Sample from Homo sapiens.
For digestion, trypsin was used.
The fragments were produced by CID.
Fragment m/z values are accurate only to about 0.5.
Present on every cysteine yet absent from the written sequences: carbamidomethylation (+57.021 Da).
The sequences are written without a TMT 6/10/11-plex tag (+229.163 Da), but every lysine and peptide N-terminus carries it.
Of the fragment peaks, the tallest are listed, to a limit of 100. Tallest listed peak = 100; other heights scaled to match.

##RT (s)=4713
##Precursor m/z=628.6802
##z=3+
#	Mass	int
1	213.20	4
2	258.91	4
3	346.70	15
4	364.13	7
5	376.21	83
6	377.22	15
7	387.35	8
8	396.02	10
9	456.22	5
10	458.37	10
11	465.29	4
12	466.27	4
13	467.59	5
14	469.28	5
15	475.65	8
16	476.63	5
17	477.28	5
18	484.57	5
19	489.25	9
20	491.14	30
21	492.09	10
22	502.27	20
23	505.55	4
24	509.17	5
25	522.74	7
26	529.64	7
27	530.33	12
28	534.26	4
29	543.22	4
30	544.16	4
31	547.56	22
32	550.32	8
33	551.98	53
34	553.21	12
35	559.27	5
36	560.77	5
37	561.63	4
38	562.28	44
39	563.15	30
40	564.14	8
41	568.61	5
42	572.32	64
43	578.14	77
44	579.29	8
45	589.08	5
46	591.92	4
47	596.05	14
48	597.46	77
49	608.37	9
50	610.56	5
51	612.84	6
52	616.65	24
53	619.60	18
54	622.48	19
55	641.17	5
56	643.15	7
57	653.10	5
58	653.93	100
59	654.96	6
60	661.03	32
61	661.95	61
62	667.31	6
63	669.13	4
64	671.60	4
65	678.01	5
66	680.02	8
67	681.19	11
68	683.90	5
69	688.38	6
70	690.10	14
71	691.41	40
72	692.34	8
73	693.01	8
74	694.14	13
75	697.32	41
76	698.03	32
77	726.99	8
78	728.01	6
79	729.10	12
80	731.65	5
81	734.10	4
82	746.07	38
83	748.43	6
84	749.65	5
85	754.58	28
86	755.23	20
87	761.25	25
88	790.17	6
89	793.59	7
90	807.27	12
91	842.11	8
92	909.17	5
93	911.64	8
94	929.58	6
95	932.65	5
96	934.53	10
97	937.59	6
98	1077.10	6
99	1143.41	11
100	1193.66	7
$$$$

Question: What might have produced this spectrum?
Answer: YILEWCVLSDK
Match probability: 99%

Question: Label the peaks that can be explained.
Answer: y1 376.21, y2 491.14, y3 578.14, y4 691.41, y5^2+ 396.02, y6^2+ 475.65, y9^2+ 690.10, b4 748.43, b5 934.53, b6^2+ 547.56, b7 1193.66, b7^2+ 597.46, b8^2+ 653.93, b9^2+ 697.32, b10^2+ 755.23, b10-18^2+ or y10^2+ 746.07, y1 iso1 377.22, y2 iso1 492.09, y3 iso1 579.29, y4 iso1 692.34

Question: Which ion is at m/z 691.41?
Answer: m/z 691.41, ion y4, the last 4 residues (LSDK), charge 1+.

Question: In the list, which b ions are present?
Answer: b4, b5, b6, b7, b8, b9 and b10.

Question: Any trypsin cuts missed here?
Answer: None present.